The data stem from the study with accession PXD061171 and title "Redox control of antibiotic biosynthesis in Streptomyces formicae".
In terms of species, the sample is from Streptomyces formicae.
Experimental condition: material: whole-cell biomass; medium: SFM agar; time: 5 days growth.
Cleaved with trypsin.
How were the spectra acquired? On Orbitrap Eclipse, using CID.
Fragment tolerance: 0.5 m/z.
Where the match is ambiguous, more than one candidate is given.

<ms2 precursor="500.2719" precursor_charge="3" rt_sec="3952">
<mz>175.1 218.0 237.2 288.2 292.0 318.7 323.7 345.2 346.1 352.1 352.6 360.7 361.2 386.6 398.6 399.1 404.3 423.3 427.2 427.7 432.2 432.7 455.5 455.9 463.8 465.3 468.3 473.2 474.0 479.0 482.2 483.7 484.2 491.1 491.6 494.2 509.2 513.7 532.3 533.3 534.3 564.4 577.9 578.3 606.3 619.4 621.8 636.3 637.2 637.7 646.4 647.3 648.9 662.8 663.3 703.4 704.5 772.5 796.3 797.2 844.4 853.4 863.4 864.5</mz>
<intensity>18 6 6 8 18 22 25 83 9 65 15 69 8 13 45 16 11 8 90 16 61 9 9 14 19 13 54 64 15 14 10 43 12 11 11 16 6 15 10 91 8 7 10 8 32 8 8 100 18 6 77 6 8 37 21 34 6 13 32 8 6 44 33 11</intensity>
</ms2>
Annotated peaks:
- 175.1: y1 +R
- 288.2: y2 +L
- 345.2: y3 +G
- 473.2: y4 +Q
- 237.2: y4++
- 636.3: y5 +Y
- 318.7: y5++
- 796.3: y6 +C(cam)
- 398.6: y6++
- 853.4: y7 +G
- 427.2: y7++
- 483.7: y8++ +I
- 404.3: b1 +(tmtpro)-V
- 533.3: b2 +E
- 646.4: b3 +I
- 703.4: b4 +G
- 863.4: b5 +C(cam)
- 432.2: b5++
- 513.7: b6++ +Y
- 577.9: b7++ +Q
- 606.3: b8++ +G
- 662.8: b9++ +L
- 423.3: b5-H2O++
- 474.0: y4 iso1
- 534.3: b2 iso1
- 637.2: y5 iso1
- 647.3: b3 iso1
- 704.5: b4 iso1
- 797.2: y6 iso1
- 864.5: b5 iso1
Best candidate: (tmtpro)-VEIGC(cam)YQGLR 0.99
Molecular formula: C59[13C]7H108N16[15N]2O19S
Monoisotopic mass: 1497.7934 Da
Mass error: +0.3 ppm
Cleavages seen: 9 of 9
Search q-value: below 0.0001
Protein: Small ribosomal subunit protein uS13 (rpsM, A0A291QE42)
Position in protein: 82-91
Species: Streptomyces formicae
Measured neutral mass: 1497.794 Da
Order not shown by the fragments: none